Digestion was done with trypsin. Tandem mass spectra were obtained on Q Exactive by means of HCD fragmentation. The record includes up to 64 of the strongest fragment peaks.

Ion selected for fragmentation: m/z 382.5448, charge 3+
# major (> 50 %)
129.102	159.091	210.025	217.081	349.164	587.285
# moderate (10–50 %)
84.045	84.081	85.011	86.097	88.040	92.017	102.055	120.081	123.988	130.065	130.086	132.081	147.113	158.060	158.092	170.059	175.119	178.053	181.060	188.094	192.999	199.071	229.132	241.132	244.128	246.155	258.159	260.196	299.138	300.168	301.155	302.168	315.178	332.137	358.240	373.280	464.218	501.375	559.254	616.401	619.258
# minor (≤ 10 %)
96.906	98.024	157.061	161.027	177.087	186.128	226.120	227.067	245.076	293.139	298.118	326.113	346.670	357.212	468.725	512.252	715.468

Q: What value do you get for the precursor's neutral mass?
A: 1144.613 Da [(m/z − 1.00728) × 3].

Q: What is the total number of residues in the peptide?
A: 9 residues long.

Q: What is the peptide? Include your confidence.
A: DEWVDKILK [99%]

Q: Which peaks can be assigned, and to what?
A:
- Imm-E-H2O, 84.045
- Imm-K-NH3, 84.081
- Imm-L/I, 86.097
- a1, 88.040
- Imm-E, 102.055
- y1-H2O, 129.102
- y1-NH3, 130.086
- y1, 147.113
- Imm-W, 159.091
- a2, 217.081
- b2-H2O, 227.067
- b2, 245.076
- y2, 260.196
- DKI internal, 357.212
- y6++, 358.240
- y3, 373.280
- y4, 501.375
- y5, 616.401
- y6, 715.468

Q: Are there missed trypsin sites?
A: Cleavage did not occur after K6; the total is 1.

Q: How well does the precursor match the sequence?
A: The calculated m/z comes out at 382.5449, for an error of -0.2 ppm.